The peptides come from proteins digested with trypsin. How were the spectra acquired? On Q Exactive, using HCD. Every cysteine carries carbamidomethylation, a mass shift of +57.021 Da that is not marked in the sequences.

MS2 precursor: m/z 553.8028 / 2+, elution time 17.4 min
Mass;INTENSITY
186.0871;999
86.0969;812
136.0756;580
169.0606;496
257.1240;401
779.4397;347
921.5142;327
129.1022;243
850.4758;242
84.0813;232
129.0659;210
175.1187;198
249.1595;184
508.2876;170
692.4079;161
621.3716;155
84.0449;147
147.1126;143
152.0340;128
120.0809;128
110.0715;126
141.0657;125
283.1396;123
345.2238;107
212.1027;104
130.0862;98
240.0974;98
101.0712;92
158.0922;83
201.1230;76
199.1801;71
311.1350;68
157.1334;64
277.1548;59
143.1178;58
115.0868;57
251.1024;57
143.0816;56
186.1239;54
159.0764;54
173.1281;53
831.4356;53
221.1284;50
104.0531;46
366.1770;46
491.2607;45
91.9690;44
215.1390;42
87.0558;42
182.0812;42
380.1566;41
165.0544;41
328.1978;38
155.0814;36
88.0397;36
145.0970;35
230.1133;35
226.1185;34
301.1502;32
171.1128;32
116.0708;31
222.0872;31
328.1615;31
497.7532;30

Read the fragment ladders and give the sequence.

Precursor m/z 553.8028 at 2+ works out to 1105.591 Da neutral mass.

y series, read from the C-terminus, beginning at water plus a proton (19.018):
y1 175.1187: +156.1009 = R
y3 345.2238: +170.1051 = a gap that may be A + V, or G + L/I (this step gives no order)
y4 508.2876: +163.0638 = Y
y5 621.3716: +113.0840 = L/I
y6 692.4079: +71.0363 = A
y7 779.4397: +87.0318 = S
y8 850.4758: +71.0361 = A
y9 921.5142: +71.0384 = A
The whole peptide (MH+) lies 185.08 above the last y ion, matching a gap that may be A + N, or G + Q (this step gives no order)

b series | from N-terminus | start H+ (1.007):
b2 186.0871: +185.0798 = a gap that may be A + N, or G + Q (this step gives no order)
b3 257.1240: +71.0369 = A
b4 328.1615: +71.0375 = A

Putting the steps together: (185.0798 Da)AASALY(170.1051 Da)R. This is not a full sequence. Each L may be isoleucine.

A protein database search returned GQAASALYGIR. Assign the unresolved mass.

Gap 185.0798 -> GQ (185.080)
Gap 170.1051 -> GI (170.106)
The whole peptide comes to 1105.588 Da, against 1105.591 measured.

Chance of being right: 99%
Peak assignments:
- 175.1187: y1
- 345.2238: y3
- 508.2876: y4
- 621.3716: y5
- 692.4079: y6
- 779.4397: y7
- 850.4758: y8
- 921.5142: y9
- 186.0871: b2
- 257.1240: b3
- 328.1615: b4
- 328.1978: y3-NH3
- 491.2607: y4-NH3
- 169.0606: b2-NH3
- 240.0974: b3-NH3
- 311.1350: b4-NH3
- 158.0922: a2
- 115.0868: int(AA-CO)
- 141.0657: int(AS-H2O)
- 143.0816: int(AA)
- 143.1178: int(GI-CO)
- 159.0764: int(AS)
- 171.1128: int(GI)
- 212.1027: int(AAS-H2O)
- 230.1133: int(AAS)
- 249.1595: int(LY-CO)
- 277.1548: int(LY)
- 301.1502: int(AASA)
- 84.0449: imm. Q-NH3
- 86.0969: imm. L/I
- 101.0712: imm. Q
- 136.0756: imm. Y